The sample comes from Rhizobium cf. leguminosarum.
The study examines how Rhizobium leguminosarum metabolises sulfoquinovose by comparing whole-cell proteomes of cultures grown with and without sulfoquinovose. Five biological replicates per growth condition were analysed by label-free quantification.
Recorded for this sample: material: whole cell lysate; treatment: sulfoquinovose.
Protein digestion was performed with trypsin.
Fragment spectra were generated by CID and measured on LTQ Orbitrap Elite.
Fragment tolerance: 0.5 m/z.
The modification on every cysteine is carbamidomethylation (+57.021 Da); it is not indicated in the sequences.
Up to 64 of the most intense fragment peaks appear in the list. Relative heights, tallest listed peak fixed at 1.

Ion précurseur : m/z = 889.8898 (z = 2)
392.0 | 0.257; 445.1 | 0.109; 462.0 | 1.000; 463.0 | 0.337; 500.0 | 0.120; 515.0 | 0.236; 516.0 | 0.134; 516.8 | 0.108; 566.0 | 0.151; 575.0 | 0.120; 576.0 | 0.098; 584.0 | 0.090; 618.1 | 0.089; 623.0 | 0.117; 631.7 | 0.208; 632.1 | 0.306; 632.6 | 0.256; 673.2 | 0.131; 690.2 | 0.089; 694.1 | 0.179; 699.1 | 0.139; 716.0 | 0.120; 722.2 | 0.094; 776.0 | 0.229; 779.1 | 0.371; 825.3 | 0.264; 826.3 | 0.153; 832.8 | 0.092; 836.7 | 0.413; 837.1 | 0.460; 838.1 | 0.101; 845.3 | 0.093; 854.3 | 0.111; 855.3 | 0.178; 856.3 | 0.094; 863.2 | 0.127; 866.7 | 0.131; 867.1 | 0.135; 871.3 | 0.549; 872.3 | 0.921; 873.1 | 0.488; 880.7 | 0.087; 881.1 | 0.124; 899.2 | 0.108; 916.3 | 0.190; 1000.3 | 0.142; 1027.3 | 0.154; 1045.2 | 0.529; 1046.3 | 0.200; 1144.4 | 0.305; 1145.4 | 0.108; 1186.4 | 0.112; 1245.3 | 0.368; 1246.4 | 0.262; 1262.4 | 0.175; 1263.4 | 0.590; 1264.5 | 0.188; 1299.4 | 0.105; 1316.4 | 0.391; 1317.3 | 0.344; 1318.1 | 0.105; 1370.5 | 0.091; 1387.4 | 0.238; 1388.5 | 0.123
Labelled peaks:
- y10, 1045.2
- y13, 1316.4
- y8, 779.1
- y12, 1245.3
- y13 M+1, 1317.3
- y11, 1144.4
- y12 M+1, 1246.4
- b3, 392.0
- y14, 1387.4
- y15^2, 776.0
- y10 M+1, 1046.3
- y9, 916.3
- y14^2, 694.1
- b9, 1000.3
- b8, 863.2
- y14 M+1, 1388.5
- b4-H2O, 445.1
- y11 M+1, 1145.4
- y9-NH3, 899.2
- y13-NH3, 1299.4
- y7, 722.2
- b8-H2O, 845.3
- y16^2, 832.8
- b6-NH3, 618.1
- prec-H2O^2, 880.7
Best candidate: NNYAATVEHGGTMNGDK
Conf.: fair
Runners-up: NNYAATVEHGGAMNSDK - speculative
Measured neutral mass: 1777.765 Da